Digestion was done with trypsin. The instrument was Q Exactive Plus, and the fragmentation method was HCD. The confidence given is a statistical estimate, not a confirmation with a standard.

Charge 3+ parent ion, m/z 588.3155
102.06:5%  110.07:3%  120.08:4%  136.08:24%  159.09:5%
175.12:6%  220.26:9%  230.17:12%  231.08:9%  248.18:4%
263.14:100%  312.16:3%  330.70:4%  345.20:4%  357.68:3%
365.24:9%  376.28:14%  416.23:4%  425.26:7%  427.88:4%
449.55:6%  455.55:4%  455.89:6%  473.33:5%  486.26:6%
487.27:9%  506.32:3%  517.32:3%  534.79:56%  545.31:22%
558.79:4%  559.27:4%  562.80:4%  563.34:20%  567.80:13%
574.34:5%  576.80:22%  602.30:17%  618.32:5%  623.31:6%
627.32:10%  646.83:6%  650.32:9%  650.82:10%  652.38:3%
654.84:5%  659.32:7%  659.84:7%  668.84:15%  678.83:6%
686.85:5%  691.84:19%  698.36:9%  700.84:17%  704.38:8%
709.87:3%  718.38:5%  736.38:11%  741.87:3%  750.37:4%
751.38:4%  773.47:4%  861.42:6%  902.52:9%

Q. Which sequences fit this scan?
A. (+229.16)-YIGPLEYASDLHR
Conf.: high, 99%
Alternative assignments: none

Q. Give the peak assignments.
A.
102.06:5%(immonium E)  110.07:3%(immonium H)  120.08:4%(none)  136.08:24%(immonium Y)  159.09:5%(none)
175.12:6%(y1+)  220.26:9%(none)  230.17:12%(whole tag)  231.08:9%(none)  248.18:4%(none)
263.14:100%(none)  312.16:3%(none)  330.70:4%(none)  345.20:4%(none)  357.68:3%(none)
365.24:9%(a1+)  376.28:14%(none)  416.23:4%(none)  425.26:7%(y3+)  427.88:4%(none)
449.55:6%(none)  455.55:4%(none)  455.89:6%(none)  473.33:5%(none)  486.26:6%(none)
487.27:9%(none)  506.32:3%(b2+)  517.32:3%(none)  534.79:56%(none)  545.31:22%(none)
558.79:4%(none)  559.27:4%(none)  562.80:4%(none)  563.34:20%(b3+)  567.80:13%(none)
574.34:5%(none)  576.80:22%(none)  602.30:17%(none)  618.32:5%(none)  623.31:6%(none)
627.32:10%(y5+)  646.83:6%(none)  650.32:9%(none)  650.82:10%(none)  652.38:3%(none)
654.84:5%(none)  659.32:7%(none)  659.84:7%(none)  668.84:15%(none)  678.83:6%(none)
686.85:5%(none)  691.84:19%(none)  698.36:9%(y6+)  700.84:17%(none)  704.38:8%(none)
709.87:3%(none)  718.38:5%(none)  736.38:11%(none)  741.87:3%(none)  750.37:4%(none)
751.38:4%(none)  773.47:4%(b5+)  861.42:6%(y7+)  902.52:9%(b6+)

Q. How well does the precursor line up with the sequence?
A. Calculated m/z 588.3157 implies an error of -0.3 ppm.

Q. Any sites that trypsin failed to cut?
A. The peptide contains none.

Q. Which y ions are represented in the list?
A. y1, y3, y5, y6 and y7.